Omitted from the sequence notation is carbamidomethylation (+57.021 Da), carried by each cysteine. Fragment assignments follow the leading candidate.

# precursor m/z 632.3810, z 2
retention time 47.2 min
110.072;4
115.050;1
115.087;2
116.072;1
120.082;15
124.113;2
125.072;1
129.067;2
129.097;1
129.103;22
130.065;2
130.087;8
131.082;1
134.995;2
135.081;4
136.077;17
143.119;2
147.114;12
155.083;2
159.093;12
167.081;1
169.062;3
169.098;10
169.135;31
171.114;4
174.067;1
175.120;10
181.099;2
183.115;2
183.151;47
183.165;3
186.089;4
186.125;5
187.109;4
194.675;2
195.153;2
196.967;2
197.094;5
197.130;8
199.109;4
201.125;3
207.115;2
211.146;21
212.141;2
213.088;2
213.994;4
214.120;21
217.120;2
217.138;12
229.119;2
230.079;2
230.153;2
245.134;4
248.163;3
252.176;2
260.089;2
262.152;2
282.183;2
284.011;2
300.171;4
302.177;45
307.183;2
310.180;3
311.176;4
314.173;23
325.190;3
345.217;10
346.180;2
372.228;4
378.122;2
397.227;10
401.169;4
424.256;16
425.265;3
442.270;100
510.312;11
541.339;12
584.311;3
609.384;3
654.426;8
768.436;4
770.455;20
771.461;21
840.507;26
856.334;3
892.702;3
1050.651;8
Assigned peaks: 129.10 is y1-H2O | 130.09 is y1-NH3 | 147.11 is y1 | 159.09 is imm(W) | 186.13 is a2 | 197.09 is b2-NH3 | 214.12 is b2 | 230.15 is y2-H2O | 248.16 is y2 | 311.18 is b3 | 325.19 is NPI internal | 345.22 is y3 | 397.23 is PIW internal | 424.26 is b4 | 442.27 is y4 | 510.31 is PIWL internal | 541.34 is y5 | 609.38 is PIWLV internal | 654.43 is y6 | 840.51 is y7 | 1050.65 is y9
Peptide: VNPIWLVPPTK [almost certain, 99%]
Precursor error: +6.9 ppm; Explained intensity: 42%; Bonds covered: 9 of 10; Protein match: Chloride channel CLIC-like protein 1 (CLCC1, Q96S66); Residues: 288-298; Protein's organism: Homo sapiens; Precursor neutral mass: 1262.747 Da; Residues the ladder does not order: V1-N2

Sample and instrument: Organism(s): Homo sapiens. Fragmentation technique: HCD.